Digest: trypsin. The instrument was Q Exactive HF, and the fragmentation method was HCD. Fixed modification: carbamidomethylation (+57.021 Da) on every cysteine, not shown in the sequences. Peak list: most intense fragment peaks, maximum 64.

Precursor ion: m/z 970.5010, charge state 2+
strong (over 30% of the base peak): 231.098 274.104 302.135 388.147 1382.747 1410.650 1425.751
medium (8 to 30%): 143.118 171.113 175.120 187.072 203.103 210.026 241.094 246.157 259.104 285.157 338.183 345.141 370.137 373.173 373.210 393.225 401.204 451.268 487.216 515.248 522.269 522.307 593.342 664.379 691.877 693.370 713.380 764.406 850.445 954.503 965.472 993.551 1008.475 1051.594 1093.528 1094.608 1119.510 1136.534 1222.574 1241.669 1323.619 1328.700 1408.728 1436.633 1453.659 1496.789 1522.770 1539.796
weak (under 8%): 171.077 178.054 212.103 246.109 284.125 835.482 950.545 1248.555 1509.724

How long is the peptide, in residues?
Number of residues: 18.

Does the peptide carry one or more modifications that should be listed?
Yes, the peptide carries carbamylation on K12.

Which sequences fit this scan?
1. TEAVNPSFTGTK[Carbamyl]AAALYR - high, 90%

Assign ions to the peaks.
y1 (175.120); y2 (338.183); y3 (451.268); y4 (522.307); y5 (593.342); y6 (664.379); y7 (835.482); y9 (993.551); y10 (1094.608); y11 (1241.669); y12 (1328.700); y13 (1425.751); y13(2+) (713.380); y14 (1539.796); b2 (231.098); b3 (302.135); b4 (401.204); b5 (515.248); y13-17 (1408.728); y14-17 (1522.770); b3-18 (284.125); a2 (203.103); a4 (373.210); internal-AV-28 (143.118); internal-AV (171.113); internal-NP (212.103); internal-AVN (285.157)

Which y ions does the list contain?
y1, y2, y3, y4, y5, y6, y7, y9, y10, y11, y12, y13 and y14.

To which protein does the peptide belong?
Mannosylglycerate hydrolase MGH1-like glycoside hydrolase domain-containing protein (NITINOP_0664, A0A0S4KMP4), residues 297 to 314.